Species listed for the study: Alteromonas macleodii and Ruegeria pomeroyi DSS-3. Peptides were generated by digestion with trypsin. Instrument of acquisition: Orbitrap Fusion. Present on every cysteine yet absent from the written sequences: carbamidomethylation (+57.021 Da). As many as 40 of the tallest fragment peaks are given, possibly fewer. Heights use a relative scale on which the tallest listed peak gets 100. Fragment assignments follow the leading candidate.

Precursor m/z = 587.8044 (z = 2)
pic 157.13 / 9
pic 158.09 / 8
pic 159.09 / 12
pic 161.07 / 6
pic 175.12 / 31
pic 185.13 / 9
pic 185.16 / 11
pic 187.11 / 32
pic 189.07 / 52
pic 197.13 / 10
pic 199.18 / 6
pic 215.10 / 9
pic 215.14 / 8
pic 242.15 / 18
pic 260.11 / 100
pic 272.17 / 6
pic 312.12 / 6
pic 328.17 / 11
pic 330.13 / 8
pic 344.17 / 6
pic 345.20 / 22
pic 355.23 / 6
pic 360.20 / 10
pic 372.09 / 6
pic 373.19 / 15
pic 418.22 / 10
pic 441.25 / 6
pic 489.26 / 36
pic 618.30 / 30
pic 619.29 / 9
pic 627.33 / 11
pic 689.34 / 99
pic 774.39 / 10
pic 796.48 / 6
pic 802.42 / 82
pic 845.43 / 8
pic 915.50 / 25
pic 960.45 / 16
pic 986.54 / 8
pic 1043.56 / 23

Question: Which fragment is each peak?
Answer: 157.13 (internal AL-CO), 158.09 (y_1-NH3), 159.09 (imm. W), 161.07 (a_2), 175.12 (y_1), 185.13 (internal AL), 189.07 (b_2), 242.15 (internal GAL), 260.11 (b_3), 344.17 (y_2-NH3), 345.20 (a_4), 355.23 (internal GALL), 373.19 (b_4), 418.22 (y_3), 489.26 (y_4), 618.30 (y_5), 689.34 (y_6), 802.42 (y_7), 915.50 (y_8), 986.54 (y_9), 1043.56 (y_10)

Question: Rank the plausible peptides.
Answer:
1. MGALLAEAGWR (99%)

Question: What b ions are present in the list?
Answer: b2, b3 and b4.

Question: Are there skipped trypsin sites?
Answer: None.